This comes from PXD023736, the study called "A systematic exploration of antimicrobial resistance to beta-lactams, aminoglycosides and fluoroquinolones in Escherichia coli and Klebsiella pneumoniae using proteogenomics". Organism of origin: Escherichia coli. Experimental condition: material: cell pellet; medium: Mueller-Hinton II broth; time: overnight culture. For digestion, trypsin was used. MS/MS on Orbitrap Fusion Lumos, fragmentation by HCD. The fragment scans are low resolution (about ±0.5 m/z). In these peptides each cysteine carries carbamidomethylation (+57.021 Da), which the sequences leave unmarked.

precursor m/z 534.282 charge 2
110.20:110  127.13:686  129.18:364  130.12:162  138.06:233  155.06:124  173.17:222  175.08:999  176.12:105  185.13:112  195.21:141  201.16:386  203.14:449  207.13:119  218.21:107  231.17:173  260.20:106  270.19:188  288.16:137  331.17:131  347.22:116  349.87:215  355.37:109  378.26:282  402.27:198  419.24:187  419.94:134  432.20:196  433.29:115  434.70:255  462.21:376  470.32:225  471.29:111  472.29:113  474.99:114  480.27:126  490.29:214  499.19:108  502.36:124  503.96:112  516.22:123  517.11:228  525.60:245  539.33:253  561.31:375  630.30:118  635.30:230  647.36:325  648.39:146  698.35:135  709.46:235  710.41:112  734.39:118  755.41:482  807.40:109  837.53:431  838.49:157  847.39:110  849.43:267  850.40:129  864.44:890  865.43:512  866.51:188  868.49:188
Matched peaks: 175.08 y1 +R, 402.27 y4 +GVA, 539.33 y5 +H, 709.46 y7 +GL, 355.37 y7^2, 837.53 y9 +GA, 231.17 b2 +TE, 288.16 b3 +G, 203.14 a2, 260.20 a3, 331.17 a4, 270.19 b3-18 or y5^2, 525.60 precursor-18^2, 110.20 H immonium, 710.41 y7 M+1, 838.49 y9 M+1
Possible sequences:
1) TEGAGLHGVAR (confidence 0.98)
PTMs: none; Elemental formula: C44H74N16O15; Calculated monoisotopic mass: 1066.5520 Da; Explained intensity: 28%; Backbone bonds with an ion: 6 of 10; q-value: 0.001; Precursor neutral mass: 1066.549 Da